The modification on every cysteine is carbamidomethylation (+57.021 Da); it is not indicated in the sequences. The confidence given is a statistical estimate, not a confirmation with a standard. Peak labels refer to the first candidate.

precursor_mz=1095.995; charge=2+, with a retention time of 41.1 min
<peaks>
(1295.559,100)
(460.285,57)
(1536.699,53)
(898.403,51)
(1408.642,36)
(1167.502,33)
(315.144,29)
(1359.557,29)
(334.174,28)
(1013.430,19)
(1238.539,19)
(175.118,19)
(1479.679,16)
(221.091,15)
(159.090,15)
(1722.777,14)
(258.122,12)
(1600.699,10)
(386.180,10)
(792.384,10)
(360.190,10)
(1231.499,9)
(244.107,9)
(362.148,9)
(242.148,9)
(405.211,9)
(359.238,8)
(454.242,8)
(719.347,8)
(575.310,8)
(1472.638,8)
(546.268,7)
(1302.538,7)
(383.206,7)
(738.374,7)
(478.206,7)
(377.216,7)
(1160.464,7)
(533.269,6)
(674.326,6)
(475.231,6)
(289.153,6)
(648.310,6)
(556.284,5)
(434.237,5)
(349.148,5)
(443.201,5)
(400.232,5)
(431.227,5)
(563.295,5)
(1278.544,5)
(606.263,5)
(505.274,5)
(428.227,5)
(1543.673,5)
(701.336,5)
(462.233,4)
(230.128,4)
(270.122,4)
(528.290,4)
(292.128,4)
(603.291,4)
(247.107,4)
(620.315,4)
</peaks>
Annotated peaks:
y1 175.118
y3 359.238
y4 460.285
y5 575.310
y6 738.374
y7 898.403
y8 1013.430
y9 1160.464
y10 1231.499
y11 1302.538
y12 1359.557
y13 1472.638
y14 1543.673
y15 1600.699
b2 221.091
b3 334.174
b4 405.211
b6 648.310
b7 719.347
y10-64 1167.502
y11-64 1238.539
y12-64 1295.559
y13-64 1408.642
y14-64 1479.679
y15-64 1536.699
y16-64 1722.777
b7-18 701.336
a4 377.216
a6 620.315
int GIA 242.148
int AWG 315.144
int AWGA 386.180
int GIAW 428.227
W immonium 159.090
Hits:
1. YGIAWGAIGAAM(ox)DCYDTALR, probability 0.99
Calculated mass: 2189.9874 Da
Bond coverage: 17 of 19
Precursor neutral mass: 2189.975 Da

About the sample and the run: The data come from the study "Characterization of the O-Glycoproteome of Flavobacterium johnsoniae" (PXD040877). The sample derives from Flavobacterium johnsoniae UW101. Experimental condition: strain: UW101; material: soluble fraction; extract: SDS-PAGE gel bands, trypsin digest. Proteolysis was carried out with trypsin. The peptides were measured on Orbitrap Fusion Lumos.